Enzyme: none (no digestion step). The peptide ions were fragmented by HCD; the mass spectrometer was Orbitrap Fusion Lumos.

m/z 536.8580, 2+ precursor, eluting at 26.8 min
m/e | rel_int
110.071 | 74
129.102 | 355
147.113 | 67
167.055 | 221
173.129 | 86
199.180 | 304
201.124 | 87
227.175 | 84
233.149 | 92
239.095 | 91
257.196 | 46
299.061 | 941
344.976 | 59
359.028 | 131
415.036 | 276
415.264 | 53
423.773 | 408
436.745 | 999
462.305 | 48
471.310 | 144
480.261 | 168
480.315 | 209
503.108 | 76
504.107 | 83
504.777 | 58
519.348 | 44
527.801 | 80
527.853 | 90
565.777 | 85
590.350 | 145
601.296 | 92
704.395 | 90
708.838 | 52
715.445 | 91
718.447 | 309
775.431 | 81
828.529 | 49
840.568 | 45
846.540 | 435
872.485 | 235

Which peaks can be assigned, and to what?
233.15: y2 +TI, 590.35: y6, 718.45: y7 +K, 846.54: y8 +K, 423.77: y8²⁺, 480.32: y9²⁺ +I, 227.18: b2 +LI, 840.57: b8, 471.31: b9²⁺ +T, 828.53: y8-H2O, 415.26: y8-NH3²⁺, 462.31: b9-H2O²⁺, 199.18: a2, 527.85: precursor-H2O²⁺

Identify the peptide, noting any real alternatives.
1) LIKKGKATTI (99%)